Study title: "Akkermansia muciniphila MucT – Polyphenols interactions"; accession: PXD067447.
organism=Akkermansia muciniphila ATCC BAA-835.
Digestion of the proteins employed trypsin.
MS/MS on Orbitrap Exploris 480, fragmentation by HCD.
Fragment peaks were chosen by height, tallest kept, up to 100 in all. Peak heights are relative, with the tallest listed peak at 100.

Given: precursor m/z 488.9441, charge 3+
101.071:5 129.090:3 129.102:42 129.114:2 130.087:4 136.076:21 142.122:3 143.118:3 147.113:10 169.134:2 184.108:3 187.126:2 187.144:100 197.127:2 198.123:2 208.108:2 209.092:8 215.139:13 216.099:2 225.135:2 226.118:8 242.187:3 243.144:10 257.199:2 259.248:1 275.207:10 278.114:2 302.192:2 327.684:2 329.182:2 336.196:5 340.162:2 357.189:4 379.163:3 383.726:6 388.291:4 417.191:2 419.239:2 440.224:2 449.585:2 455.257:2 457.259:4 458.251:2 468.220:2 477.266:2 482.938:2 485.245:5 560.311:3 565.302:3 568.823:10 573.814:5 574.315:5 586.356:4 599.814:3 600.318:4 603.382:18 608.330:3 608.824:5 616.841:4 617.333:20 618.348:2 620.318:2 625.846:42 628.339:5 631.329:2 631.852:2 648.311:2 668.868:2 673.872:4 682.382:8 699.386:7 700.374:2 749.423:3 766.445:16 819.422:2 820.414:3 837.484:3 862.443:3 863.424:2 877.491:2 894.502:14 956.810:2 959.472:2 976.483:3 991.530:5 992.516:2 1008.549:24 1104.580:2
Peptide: TINKNGAYNTLKK (prob. 99%)
PTMs: none
Chemical formula: C64H109N19O20
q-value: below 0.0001
Source protein: Large ribosomal subunit protein bL28 (rpmB, B2URC9)
Location: 71-83
Taxon: Akkermansia muciniphila
Order not fixed by the main ion series: none
Peak labels: 147.113 y1 | 275.207 y2 | 388.291 y3 | 603.382 y5 | 302.192 y5^2+ | 766.445 y6 | 383.726 y6^2+ | 837.484 y7 | 419.239 y7^2+ | 894.502 y8 | 1008.549 y9 | 568.823 y10^2+ | 625.846 y11^2+ | 682.382 y12^2+ | 455.257 y12^3+ | 215.139 b2 | 329.182 b3 | 628.339 b6 | 699.386 b7 | 862.443 b8 | 976.483 b9 | 129.102 y1-H2O | 130.087 y1-NH3 | 257.199 y2-H2O | 586.356 y5-NH3 | 749.423 y6-NH3 | 991.530 y9-NH3 | 560.311 y10-NH3^2+ | 616.841 y11-H2O^2+ | 617.333 y11-NH3^2+ | 673.872 y12-NH3^2+ | 197.127 b2-H2O | 187.144 a2 | 482.938 p-H2O^3+ | 216.099 int(NT) | 242.187 int(LK) | 243.144 int(NK) | 278.114 int(YN) | 357.189 int(NKN) | 379.163 int(YNT) | 136.076 imm. Y